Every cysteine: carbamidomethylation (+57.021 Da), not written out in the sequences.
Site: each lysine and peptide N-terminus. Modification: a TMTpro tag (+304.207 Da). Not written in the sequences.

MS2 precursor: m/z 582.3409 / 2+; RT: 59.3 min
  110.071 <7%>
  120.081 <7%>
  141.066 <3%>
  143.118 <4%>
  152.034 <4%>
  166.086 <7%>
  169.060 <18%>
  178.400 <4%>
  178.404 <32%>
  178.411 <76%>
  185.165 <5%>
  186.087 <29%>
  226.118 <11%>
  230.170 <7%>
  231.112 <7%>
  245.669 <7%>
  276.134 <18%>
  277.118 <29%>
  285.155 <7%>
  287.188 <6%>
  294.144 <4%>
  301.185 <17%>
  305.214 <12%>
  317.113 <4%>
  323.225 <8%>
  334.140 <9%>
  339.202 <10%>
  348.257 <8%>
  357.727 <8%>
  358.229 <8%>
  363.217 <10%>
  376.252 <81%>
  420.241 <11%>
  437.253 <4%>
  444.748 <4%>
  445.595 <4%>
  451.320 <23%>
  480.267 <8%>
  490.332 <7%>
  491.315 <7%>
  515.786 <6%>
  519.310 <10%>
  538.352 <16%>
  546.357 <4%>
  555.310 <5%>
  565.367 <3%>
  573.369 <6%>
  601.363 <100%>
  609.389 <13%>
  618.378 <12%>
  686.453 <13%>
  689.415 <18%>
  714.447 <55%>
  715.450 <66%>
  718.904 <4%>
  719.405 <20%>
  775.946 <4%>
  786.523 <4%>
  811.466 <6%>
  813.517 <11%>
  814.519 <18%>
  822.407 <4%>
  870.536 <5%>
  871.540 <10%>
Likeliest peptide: APQLVGQF
Estimated probability: 99%
Modified residues: only the fixed ones | Precursor error: +0.1 ppm | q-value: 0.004 | Source protein: Programmed cell death protein 4 (PDCD4, Q53EL6) | Taxon: Homo sapiens | Peptide ends: one end was not made by the enzyme | Order taken from the database: P2-Q3
Assignments: 166.09 y1, 294.14 y2, 376.25 b1, 601.36 b3, 714.45 b4, 813.52 b5, 870.54 b6, 276.13 y2-H2O, 277.12 y2-NH3, 334.14 y3-NH3, 348.26 a1, 573.37 a3, 686.45 a4, 285.16 internal VGQ, 339.20 internal PQL, 120.08 F immonium, 305.21 cleaved tag

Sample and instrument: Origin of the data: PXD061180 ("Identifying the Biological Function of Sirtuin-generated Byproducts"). Source species: Homo sapiens. Recorded for this sample: strain: HCT116; material: cell lysate; extract: soluble fraction after 48-58 °C heat gradient; multiplexed treatments: water control, O-acetyl-ADP-ribose, ADP-ribose, nicotinamide, NAD, AMP (1 mM each). The proteins were cleaved with trypsin. Note that the data were acquired on Orbitrap Fusion Lumos with HCD fragmentation.